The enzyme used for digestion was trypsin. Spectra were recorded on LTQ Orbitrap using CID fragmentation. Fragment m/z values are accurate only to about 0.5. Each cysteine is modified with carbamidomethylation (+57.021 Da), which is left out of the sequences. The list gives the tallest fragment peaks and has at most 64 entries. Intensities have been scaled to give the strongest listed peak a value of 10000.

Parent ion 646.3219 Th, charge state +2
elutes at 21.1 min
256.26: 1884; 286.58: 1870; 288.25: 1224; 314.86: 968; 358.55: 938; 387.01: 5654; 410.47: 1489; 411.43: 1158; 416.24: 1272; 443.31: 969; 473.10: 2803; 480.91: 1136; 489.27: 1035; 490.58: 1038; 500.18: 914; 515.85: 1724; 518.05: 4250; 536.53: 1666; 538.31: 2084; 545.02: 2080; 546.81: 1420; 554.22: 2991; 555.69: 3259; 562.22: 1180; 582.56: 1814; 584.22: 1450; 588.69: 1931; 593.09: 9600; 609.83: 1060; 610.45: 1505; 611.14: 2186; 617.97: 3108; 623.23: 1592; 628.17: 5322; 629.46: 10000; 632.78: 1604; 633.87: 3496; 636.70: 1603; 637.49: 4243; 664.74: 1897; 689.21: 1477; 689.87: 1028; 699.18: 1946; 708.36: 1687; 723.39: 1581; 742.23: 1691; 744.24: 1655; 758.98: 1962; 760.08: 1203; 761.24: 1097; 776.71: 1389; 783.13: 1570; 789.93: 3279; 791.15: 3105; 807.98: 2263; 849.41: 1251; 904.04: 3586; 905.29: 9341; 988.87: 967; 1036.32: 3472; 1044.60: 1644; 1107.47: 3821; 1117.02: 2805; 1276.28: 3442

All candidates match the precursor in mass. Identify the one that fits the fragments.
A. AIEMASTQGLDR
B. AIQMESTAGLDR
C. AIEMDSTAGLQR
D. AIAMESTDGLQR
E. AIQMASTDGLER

The answer is D. The matched b and y ions number 9 for A, 7 for B, 7 for C, 14 for D and 7 for E.

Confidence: very high, 99%
Annotated peaks: y3 at 416.24, y4 at 473.10, y6 at 689.21, y8 at 905.29, y9 at 1036.32, y10 at 1107.47, y10^2 at 554.22, b4 at 387.01, precursor-H2O^2 at 637.49